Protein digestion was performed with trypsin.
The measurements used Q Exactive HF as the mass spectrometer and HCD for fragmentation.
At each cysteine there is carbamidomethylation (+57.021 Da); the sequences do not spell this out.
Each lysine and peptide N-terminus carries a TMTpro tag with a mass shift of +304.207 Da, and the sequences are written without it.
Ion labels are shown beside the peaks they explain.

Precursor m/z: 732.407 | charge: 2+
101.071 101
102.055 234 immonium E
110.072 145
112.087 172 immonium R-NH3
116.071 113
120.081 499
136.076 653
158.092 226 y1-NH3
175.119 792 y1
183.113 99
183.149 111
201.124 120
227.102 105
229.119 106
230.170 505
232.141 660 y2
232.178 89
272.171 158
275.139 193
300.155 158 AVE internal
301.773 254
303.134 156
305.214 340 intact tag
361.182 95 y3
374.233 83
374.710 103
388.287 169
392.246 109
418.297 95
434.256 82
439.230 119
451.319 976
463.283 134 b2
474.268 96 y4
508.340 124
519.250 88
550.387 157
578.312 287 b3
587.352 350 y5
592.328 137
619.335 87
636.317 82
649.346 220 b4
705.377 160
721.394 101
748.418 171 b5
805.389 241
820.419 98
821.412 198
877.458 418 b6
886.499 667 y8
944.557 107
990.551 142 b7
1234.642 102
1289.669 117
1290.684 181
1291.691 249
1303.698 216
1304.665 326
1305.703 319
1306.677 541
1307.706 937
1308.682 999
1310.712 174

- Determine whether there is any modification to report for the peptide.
  The answer is no.

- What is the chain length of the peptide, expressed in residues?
  Residue count: 11.

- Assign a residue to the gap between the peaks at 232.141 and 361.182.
  The spacing of 129.041 matches glutamate (E), whose residue mass is 129.043.

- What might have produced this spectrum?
  GTDAVEILEGR [99%]

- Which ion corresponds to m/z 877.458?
  At m/z 877.458: b6, corresponding to the first 6 residues (GTDAVE), charge 1+.

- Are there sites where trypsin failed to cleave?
  No site was missed.

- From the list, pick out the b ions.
  b2, b3, b4, b5, b6 and b7.

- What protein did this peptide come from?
  Phragmoplastin DRP1A (DRP1A, P42697), residues 219 to 229; the same sequence is also encoded elsewhere (other genes: 1).